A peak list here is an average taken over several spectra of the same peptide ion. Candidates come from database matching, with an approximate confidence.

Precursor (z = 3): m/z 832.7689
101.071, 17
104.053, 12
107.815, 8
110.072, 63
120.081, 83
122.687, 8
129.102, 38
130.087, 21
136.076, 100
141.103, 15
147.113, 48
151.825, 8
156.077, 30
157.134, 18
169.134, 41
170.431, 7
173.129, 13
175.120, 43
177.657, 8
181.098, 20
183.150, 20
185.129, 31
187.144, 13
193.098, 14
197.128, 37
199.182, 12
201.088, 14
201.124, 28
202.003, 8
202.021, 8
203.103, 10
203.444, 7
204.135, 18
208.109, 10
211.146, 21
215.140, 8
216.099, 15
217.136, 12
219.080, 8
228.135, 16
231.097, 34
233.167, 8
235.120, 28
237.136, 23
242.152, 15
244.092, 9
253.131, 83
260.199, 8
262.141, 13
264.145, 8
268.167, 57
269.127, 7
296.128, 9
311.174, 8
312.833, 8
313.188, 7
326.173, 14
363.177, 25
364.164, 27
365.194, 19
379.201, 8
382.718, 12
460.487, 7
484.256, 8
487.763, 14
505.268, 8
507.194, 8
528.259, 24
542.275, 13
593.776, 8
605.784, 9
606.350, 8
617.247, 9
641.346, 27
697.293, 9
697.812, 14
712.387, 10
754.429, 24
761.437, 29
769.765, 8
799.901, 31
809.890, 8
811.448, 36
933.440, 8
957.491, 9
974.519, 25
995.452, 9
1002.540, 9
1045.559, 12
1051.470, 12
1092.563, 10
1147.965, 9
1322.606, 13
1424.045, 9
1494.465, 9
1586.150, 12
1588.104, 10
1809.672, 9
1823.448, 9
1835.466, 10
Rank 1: VHQYLLGYASDLN(+0.98)FLPVALQPH (99%)
PTMs: deamidation on N13
Calculated mass: 2495.2849 Da
Explained intensity: 42%
Protein's organism: Escherichia coli
Order not shown by the fragments: V1-H2, S10-L15, P16-Q20
Peak identities:
156.077 → y1
253.131 → y2
761.437 → y7
237.136 → b2
365.194 → b3
528.259 → b4
641.346 → b5
754.429 → b6
811.448 → b7
974.519 → b8
487.763 → b8++
1045.559 → b9
235.120 → y2-H2O
363.177 → y3-H2O
364.164 → y3-NH3
957.491 → b8-NH3
268.167 → internal PVA
313.188 → internal ALQ
542.275 → internal HQYL
101.071 → immonium Q
110.072 → immonium H
120.081 → immonium F
136.076 → immonium Y

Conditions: The biological material was derived from Escherichia coli. Dissociation method: HCD.